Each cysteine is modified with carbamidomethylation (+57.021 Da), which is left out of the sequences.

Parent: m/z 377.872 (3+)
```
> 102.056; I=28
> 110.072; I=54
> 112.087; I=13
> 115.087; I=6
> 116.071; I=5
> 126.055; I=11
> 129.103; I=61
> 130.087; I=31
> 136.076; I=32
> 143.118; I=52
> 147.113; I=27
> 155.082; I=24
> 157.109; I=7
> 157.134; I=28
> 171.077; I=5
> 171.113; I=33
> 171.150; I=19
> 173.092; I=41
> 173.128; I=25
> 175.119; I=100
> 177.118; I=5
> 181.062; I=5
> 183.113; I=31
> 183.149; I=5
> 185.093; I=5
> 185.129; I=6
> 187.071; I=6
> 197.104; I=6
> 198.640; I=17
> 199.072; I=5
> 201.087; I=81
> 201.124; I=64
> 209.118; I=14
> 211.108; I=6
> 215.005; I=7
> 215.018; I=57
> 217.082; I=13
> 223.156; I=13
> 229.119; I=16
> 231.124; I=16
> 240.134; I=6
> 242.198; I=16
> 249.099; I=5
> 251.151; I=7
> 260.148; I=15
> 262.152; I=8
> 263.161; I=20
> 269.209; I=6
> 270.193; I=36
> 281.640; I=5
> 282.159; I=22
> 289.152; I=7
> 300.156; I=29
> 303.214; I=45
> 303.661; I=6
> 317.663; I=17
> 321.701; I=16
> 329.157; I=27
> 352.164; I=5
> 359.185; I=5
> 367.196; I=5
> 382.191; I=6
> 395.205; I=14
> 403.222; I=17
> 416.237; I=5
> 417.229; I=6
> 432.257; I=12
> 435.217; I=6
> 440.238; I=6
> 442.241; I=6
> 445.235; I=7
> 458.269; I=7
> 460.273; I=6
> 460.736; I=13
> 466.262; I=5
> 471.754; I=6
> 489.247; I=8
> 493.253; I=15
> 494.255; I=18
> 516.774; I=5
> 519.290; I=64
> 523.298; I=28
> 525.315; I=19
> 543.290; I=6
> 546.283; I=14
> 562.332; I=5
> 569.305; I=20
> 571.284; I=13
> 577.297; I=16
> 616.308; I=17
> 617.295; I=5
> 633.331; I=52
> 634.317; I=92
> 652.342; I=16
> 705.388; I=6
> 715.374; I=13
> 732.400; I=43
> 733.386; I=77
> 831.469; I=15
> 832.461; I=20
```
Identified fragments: 175.119: y1+ +R, 303.214: y2+ +K, 432.257: y3+ +E, 519.290: y4+ +S, 260.148: y4++, 634.317: y5+ +N(+0.98), 317.663: y5++, 733.386: y6+ +V, 367.196: y6++, 832.461: y7+ +V, 516.774: y9++ +AE, 171.113: b2+ +VA, 300.156: b3+ +E, 157.109: y1-H2O+, 616.308: y5-H2O+, 617.295: y5-NH3+, 715.374: y6-H2O+, 143.118: a2+, 102.056: imm. E, 112.087: imm. R-NH3
Peptide candidates:
* VAEVVN(+0.98)SEKR	0.99
Modified residues: deamidation on N6; Elemental formula: C47H82N14O18; Calculated monoisotopic mass: 1130.5932 Da; Explained intensity: 32%; Cleavages seen: 9 of 9; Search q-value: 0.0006; Observed mass: 1130.594 Da

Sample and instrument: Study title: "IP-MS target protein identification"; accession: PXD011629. Antibody cross-linked to CNBr-activated Sepharose 4B, pull-down from membrane or nuclear extracts; target band excised from Coomassie-stained SDS-PAGE, in-gel digested; LC-MS/MS on Q Exactive or LTQ Orbitrap Velos. Sample details: material: SDS-PAGE gel band of immunoprecipitate; treatment: immunoprecipitation with monoclonal antibody; extract: antibody pull-down, in-gel digest. Proteolysis was carried out with trypsin. Fragmentation | HCD.